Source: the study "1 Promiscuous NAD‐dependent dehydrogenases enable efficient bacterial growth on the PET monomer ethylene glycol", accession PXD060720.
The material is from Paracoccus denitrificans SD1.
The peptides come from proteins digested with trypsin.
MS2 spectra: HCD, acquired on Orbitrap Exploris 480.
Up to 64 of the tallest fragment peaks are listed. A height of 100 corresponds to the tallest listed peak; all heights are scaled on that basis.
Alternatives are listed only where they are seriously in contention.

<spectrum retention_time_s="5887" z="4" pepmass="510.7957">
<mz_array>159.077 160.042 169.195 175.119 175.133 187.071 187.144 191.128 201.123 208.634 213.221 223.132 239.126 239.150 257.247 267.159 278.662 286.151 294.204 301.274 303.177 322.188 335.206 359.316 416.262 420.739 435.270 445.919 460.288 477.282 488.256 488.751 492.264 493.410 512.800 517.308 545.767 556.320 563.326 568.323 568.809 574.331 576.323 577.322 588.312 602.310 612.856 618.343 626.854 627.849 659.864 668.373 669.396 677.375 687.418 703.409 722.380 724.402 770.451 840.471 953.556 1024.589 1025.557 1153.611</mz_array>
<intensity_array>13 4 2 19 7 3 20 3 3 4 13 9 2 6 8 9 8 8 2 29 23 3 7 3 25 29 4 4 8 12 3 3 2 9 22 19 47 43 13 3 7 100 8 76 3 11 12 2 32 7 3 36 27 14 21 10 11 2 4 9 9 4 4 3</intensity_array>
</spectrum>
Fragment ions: y1 = 175.12 | y2 = 303.18 | y3 = 416.26 | y3^2 = 208.63 | y4 = 517.31 | y5 = 574.33 | y6 = 687.42 | b7 = 703.41 | b8 = 840.47 | b8^2 = 420.74 | b9 = 953.56 | b9^2 = 477.28 | b10 = 1024.59 | b10^2 = 512.80 | b11^2 = 577.32 | b12^2 = 626.85 | b13^2 = 677.38 | y2-NH3 = 286.15 | y5-H2O = 556.32 | y5-H2O^2 = 278.66 | y6-H2O^2 = 335.21 | y7-H2O = 770.45 | b11-NH3^2 = 568.81 | b12-NH3^2 = 618.34 | b13-H2O^2 = 668.37 | int(TG) = 159.08 | int(VT) = 201.12 | int(HIA) = 322.19 | int(IHIA) = 435.27
Candidates, best first: {"KTGGVFIHIAEVTLGTIQR": 0.99}
PTMs: none
Formula: C92H154N26O26
Calculated monoisotopic mass: 2039.1528 Da
Matched intensity: 65%
Bond coverage: 12 of 18
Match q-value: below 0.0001
Source protein: Alanine--tRNA ligase (alaS, A1AZL6)
Residues: 525-543
Taxon: Paracoccus denitrificans
Precursor neutral mass: 2039.154 Da
Residues whose order the peaks leave open: K1-I7